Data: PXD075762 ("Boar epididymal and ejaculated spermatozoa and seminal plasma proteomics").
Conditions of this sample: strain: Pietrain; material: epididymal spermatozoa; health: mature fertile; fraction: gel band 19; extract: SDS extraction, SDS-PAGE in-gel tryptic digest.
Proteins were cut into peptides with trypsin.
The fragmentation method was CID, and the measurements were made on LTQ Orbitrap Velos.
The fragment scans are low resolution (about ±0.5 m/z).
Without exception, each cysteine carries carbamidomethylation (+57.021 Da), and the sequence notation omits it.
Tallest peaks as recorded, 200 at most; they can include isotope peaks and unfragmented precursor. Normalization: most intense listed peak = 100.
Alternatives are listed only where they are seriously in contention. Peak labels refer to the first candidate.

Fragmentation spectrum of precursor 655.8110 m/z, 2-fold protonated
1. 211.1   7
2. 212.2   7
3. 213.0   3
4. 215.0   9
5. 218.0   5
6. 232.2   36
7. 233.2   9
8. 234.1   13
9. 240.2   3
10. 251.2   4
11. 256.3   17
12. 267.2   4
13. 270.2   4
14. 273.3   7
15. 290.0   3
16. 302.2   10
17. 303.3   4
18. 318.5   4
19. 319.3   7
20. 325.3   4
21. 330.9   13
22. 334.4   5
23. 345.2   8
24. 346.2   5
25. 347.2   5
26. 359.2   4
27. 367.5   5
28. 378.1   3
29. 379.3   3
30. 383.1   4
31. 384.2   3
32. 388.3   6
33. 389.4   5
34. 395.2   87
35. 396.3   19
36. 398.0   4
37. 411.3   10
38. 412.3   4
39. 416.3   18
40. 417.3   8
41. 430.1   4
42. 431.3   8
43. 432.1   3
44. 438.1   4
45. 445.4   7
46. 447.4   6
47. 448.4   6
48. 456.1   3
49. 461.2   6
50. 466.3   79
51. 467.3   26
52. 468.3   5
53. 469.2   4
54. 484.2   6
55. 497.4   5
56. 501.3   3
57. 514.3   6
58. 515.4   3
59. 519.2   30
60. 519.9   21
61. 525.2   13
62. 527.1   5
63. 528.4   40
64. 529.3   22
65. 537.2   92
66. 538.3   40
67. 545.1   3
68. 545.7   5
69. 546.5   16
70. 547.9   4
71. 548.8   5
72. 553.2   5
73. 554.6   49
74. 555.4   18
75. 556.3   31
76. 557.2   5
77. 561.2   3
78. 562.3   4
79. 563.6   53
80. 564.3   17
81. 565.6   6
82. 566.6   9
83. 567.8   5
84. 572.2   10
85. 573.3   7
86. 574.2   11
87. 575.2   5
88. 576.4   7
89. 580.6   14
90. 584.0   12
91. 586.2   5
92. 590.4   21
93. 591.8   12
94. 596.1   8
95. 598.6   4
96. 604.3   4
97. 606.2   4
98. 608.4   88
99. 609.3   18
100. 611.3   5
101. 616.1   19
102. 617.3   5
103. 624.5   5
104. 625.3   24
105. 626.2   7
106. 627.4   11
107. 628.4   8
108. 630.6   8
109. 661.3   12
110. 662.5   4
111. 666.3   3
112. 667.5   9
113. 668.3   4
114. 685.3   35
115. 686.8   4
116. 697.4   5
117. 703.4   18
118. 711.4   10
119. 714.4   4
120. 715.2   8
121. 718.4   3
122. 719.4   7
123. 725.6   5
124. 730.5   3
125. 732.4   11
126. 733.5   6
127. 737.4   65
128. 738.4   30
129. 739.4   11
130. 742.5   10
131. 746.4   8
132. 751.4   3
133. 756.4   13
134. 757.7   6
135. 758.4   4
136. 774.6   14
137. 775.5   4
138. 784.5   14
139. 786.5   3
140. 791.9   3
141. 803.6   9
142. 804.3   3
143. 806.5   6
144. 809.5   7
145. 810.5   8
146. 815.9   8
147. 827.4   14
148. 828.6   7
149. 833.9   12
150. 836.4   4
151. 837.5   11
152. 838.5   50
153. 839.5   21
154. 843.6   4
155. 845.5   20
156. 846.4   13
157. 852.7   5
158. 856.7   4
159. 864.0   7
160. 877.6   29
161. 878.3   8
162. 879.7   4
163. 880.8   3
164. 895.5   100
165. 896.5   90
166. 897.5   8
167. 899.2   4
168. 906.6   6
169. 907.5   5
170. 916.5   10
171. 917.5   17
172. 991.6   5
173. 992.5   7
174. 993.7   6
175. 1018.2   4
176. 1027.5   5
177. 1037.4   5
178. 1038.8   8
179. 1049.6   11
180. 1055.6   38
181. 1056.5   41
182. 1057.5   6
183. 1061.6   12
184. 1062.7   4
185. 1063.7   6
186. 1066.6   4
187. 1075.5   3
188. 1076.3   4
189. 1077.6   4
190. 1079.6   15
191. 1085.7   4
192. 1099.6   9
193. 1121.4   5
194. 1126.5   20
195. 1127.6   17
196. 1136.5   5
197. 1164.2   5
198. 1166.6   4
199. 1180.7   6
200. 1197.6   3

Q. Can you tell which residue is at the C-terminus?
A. R (arginine).

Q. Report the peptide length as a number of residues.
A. A total of 13 residues.

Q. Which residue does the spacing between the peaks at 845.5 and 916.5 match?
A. The interval measures 71.0 and matches alanine (A), residue mass 71.0.

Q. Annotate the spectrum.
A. 232.2 -> y2+, 256.3 -> b3+, 388.3 -> a4+, 395.2 -> y3+, 396.3 -> y3+ isotope, 416.3 -> b4+, 466.3 -> y4+, 467.3 -> y4+ isotope, 528.4 -> y10++, 537.2 -> y5+, 538.3 -> y5+ isotope, 556.3 -> b6-H2O+, 557.2 -> b6-H2O+ isotope, 608.4 -> y6+, 609.3 -> y6+ isotope, 703.4 -> b7+, 719.4 -> y7-H2O+, 737.4 -> y7+, 738.4 -> y7+ isotope, 756.4 -> b8-H2O+, 827.4 -> b9-H2O+, 828.6 -> b9-H2O+ isotope, 838.5 -> y8+, 839.5 -> y8+ isotope, 845.5 -> b9+, 846.4 -> b9+ isotope, 895.5 -> y9+, 916.5 -> b10+, 1055.6 -> y10+, 1079.6 -> b11+, 1126.5 -> y11+, 1127.6 -> y11+ isotope, 1136.5 -> b12+, 1197.6 -> y12+

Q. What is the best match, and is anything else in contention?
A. LAACGTEAAAYGR (very strong)

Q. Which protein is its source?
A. NADH:ubiquinone oxidoreductase complex assembly factor 8 (A0A4X1UEL3), residues 22 to 34 (shared; other genes: 1).

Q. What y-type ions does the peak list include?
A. y2, y3, y4, y5, y6, y7, y8, y9, y10, y11 and y12.

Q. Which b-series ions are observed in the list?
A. b3, b4, b7, b9, b10, b11 and b12.

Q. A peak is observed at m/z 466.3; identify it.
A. Ion y4+ is the peak at m/z 466.3: the last 4 residues (AYGR), charge 1+.